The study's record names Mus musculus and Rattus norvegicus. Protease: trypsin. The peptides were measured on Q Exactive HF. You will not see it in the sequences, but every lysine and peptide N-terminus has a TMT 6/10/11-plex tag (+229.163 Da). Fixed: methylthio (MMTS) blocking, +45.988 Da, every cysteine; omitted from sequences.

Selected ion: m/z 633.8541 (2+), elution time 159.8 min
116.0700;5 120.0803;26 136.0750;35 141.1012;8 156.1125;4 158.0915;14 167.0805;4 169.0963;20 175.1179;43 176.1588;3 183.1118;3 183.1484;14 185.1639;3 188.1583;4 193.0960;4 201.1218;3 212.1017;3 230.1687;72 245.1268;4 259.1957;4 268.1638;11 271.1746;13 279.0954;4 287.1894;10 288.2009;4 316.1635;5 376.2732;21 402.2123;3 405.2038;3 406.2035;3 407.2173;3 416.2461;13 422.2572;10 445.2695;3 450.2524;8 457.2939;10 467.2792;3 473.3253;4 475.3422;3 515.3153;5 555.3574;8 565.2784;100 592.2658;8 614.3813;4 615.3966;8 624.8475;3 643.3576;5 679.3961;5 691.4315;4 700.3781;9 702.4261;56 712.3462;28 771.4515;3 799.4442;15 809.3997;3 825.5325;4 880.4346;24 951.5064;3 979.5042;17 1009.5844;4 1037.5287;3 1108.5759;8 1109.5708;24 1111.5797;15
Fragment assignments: 175.12 y1 +R, 288.20 y2 +L, 555.36 y5 +PAV, 702.43 y6 +F, 287.19 b1 +G, 450.25 b2 +Y, 565.28 b3 +D, 712.35 b4 +F, 809.40 b5 +P, 880.43 b6 +A, 979.50 b7 +V, 158.09 y1-NH3, 271.17 y2-NH3, 799.44 y7-H2O, 259.20 a1, 422.26 a2, 951.51 a7, 624.85 precursor-H2O^2+, 141.10 PA-CO internal, 169.10 PA internal, 245.13 FP internal, 268.16 PAV internal, 279.10 YD internal, 316.16 FPA internal, 120.08 F immonium, 136.08 Y immonium, 230.17 whole tag
Top candidate: GYDFPAVLR
Confidence: very strong
Mods: only the fixed ones | Molecular formula: C57[13C]4H92N13[15N]O15 | Mass error: -2.7 ppm | Explained intensity: 71% | Cleavages seen: 8 of 8 | Observed mass: 1265.694 Da | Residues whose order the peaks leave open: none